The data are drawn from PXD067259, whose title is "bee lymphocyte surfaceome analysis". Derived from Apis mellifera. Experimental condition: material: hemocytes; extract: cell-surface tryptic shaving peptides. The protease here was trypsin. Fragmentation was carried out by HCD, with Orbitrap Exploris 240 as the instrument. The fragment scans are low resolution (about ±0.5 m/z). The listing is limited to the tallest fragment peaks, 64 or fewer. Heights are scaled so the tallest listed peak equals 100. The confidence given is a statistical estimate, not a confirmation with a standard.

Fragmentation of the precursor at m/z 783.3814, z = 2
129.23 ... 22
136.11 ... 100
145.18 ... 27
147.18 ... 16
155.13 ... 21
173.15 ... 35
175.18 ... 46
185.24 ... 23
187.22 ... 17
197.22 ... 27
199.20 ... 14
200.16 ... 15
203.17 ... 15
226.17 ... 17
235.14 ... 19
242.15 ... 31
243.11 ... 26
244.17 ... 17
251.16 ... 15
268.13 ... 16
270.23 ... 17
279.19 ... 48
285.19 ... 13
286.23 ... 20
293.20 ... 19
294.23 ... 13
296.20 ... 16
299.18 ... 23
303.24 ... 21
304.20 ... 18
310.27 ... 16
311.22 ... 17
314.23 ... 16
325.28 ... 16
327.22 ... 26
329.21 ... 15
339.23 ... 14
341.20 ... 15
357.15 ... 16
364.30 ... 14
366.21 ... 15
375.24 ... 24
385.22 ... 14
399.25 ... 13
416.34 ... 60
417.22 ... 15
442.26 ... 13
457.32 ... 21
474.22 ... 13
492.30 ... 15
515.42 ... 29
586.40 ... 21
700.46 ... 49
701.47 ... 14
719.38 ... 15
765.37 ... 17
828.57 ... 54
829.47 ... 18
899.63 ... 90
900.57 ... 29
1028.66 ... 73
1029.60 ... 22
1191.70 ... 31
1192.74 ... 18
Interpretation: ATSDYEAQNAVLQR (prob. 0.99)
Mods: none | Formula: C65H104N20O25 | Precursor error: +0.1 ppm | Explained intensity: 55% | Bond coverage: 11 of 13 | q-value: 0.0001 | Source protein: High mobility group protein 20A (552815, A0A7M7GVI5) | Location: 224-237 | Taxon: Apis mellifera | Neutral mass: 1564.748 Da | Order not fixed by the main ion series: A1-T2, S3-D4
Matched peaks: immonium Y at 136.11; a2 at 145.18; b2-H2O at 155.13; b2 at 173.15; y1 at 175.18; b3-H2O at 242.15; y2-NH3 at 286.23; y2 at 303.24; b4-H2O at 357.15; b4 at 375.24; y3 at 416.34; y3 isotope at 417.22; y4 at 515.42; y5 at 586.40; y6 at 700.46; y6 isotope at 701.47; y7 at 828.57; y7 isotope at 829.47; y8 at 899.63; y8 isotope at 900.57; y9 at 1028.66; y9 isotope at 1029.60; y10 at 1191.70; y10 isotope at 1192.74